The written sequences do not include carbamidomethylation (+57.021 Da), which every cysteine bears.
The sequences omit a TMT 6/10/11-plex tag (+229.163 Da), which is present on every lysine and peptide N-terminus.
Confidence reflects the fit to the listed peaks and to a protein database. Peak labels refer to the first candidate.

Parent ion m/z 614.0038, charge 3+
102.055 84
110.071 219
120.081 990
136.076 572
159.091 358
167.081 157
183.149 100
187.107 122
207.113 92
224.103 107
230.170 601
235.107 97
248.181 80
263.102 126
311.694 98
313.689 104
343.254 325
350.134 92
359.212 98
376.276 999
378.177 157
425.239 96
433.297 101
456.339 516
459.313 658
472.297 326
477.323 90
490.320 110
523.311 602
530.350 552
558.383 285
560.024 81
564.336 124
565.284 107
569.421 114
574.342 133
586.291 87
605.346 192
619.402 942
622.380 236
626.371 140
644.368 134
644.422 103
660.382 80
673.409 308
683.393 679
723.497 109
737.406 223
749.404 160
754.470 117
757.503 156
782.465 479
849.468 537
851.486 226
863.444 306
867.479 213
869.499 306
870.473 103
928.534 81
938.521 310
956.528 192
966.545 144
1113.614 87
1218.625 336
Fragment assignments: y1 +K 376.28, y2 +M[+15.9949] 523.31, y3 +V 622.38, y3^2+ 311.69, y4 +D 737.41, b1 +I 343.25, b2 +L 456.34, b3 +Y 619.40, b4 +Y 782.47, b5 +S 869.50, b6 +S 956.53, b8 +FD 1218.63, y2-64 459.31, y3-64 558.38, y4-64 673.41, b5-18 851.49, b6-18 938.52, a4 754.47, a6 928.53, internal SF-28 207.11, internal SF 235.11, internal FD 263.10, internal SFD 350.13, immonium F 120.08, immonium Y 136.08, whole tag 230.17
Best candidate: ILYYSSFDVM[+15.9949]K (confidence 0.99)
Molecular formula: C81[13C]8H136N14[15N]2O23S | Precursor error: +0.1 ppm | Source protein: Sulfotransferase (LOC101086557, A0ABI7X3L8) | Species: Felis catus | Neutral mass: 1838.990 Da | Residues the ladder does not order: none
Looks chimeric with: YGDLANWM[+15.9949]IPGK [z=3] - y2 433.30, y3 530.35, b3 565.28, b5 749.40, b6 863.44

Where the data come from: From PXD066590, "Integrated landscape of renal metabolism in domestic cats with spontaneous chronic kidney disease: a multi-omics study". The sample was prepared from Felis catus. Sample conditions: material: kidney medulla. The peptides come from proteins digested with trypsin. Acquired on Orbitrap Fusion Lumos.